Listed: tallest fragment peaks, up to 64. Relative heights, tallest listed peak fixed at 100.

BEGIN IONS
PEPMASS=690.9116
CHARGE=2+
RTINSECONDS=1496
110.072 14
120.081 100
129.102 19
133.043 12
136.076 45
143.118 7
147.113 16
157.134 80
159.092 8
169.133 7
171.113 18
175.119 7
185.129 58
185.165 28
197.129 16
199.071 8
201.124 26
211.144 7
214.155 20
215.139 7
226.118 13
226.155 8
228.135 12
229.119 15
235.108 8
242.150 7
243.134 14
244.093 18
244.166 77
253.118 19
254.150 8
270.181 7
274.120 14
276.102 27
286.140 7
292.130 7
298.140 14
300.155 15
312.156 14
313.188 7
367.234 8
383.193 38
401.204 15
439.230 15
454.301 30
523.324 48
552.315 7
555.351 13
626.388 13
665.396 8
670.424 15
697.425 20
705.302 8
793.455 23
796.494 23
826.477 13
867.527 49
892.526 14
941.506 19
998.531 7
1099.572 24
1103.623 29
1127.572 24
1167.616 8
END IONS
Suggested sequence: AIESIAVAATPIPK
Probability: 90%
Formula: C63H109N15O19; Calculated mass: 1379.8024 Da; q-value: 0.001; Protein: Dipeptidyl peptidase 1 (CTSC, P53634); Protein positions: 449-462; Organism: Homo sapiens; Neutral mass: 1379.809 Da; Stretches of unproven order: A1-I2, E3-S4, P11-I12
Marked peaks: {"y1-H2O+": 129.10, "y1+": 147.11, "a2+": 157.13, "b2+": 185.13, "y2-H2O+": 226.16, "internal-AVA": 242.15, "y2+": 244.17, "internal-AVAA": 313.19, "b4-H2O+": 383.19, "b4+": 401.20, "y4+": 454.30, "y5+": 555.35, "y6+": 626.39, "y7+": 697.43, "y8+": 796.49, "y9+": 867.53}

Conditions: Derived from Homo sapiens. Recorded for this sample: material: sputum. Protease: trypsin. Acquired on Q Exactive HF.